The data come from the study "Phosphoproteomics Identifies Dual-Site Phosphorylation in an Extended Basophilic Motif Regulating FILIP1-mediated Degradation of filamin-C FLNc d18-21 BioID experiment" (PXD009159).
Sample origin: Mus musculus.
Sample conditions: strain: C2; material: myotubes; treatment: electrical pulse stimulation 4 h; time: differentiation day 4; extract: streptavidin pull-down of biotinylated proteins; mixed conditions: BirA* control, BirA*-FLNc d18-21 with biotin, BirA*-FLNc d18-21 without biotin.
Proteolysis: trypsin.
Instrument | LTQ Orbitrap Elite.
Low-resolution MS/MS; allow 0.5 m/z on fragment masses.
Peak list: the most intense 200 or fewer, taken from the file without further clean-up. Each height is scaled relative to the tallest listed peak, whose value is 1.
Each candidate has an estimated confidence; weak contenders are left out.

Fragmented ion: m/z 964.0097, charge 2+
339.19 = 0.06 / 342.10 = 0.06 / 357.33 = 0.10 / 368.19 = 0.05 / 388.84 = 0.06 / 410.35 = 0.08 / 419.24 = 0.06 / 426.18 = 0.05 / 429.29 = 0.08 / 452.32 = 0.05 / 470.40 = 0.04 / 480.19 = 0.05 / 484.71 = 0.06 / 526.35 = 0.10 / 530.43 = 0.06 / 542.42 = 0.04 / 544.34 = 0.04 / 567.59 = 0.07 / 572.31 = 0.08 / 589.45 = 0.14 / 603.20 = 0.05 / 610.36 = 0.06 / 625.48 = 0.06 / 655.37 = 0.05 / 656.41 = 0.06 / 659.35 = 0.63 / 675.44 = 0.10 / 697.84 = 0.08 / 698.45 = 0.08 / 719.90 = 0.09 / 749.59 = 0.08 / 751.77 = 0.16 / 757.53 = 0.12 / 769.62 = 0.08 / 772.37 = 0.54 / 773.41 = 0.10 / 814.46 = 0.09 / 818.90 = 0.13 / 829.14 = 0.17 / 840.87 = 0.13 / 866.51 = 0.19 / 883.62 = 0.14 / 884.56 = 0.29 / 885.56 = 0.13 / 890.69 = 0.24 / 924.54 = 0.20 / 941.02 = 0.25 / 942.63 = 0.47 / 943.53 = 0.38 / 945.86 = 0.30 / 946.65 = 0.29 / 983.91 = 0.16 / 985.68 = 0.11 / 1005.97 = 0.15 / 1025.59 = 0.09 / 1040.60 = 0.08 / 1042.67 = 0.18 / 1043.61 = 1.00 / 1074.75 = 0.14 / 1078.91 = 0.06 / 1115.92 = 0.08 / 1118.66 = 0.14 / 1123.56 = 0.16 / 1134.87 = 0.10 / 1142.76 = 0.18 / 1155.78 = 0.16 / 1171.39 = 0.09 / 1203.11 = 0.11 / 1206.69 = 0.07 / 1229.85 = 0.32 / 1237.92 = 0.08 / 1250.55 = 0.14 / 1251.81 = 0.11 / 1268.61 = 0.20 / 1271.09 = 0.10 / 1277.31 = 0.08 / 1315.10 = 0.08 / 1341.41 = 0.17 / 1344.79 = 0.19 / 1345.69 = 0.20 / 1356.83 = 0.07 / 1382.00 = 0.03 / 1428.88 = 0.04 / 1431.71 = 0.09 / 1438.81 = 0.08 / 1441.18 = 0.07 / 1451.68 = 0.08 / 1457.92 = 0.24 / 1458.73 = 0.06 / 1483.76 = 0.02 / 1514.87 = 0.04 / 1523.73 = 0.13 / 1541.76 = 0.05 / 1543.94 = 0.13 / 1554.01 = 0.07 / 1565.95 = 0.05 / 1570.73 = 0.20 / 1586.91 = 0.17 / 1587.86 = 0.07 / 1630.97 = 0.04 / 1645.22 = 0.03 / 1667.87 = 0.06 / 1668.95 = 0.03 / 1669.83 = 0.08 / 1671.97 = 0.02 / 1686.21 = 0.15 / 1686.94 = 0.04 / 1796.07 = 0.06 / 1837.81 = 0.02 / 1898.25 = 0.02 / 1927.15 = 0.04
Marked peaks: y3 at 357.33; y5 at 572.31; y6 at 659.35; y7 at 772.37; y8 at 885.56; y9 at 942.63; y10 at 1043.61; y11 at 1142.76; y12 at 1229.85; y13 at 1344.79; y14 at 1457.92; y15 at 1586.91; b4 at 470.40; b6 at 698.45; b8 at 884.56; b9 at 985.68; b10 at 1042.67; b11 at 1155.78; b14 at 1483.76; y3-H2O at 339.19; y9-H2O at 924.54; y17-H2O at 1796.07; b4-H2O at 452.32; b8-H2O at 866.51; b12-NH3 at 1251.81; b15-NH3 at 1554.01; a7 at 757.53; b10-NH3 or y10-H2O at 1025.59; y7+i at 773.41; y13+i at 1345.69; y14+i at 1458.73; y15+i at 1587.86
Likeliest peptide: LQVELDSVTGLLSQSDSK(+8.01)
Assignment confidence: firm
Mass error: +0.6 ppm
Share of listed intensity explained: 45%
Bond coverage: 13 of 17
Protein: Myosin-9 (Myh9, Q8VDD5)
Protein positions: 1278-1295
Precursor neutral mass: 1926.005 Da
Residues the ladder does not order: L1-V3, D16-K18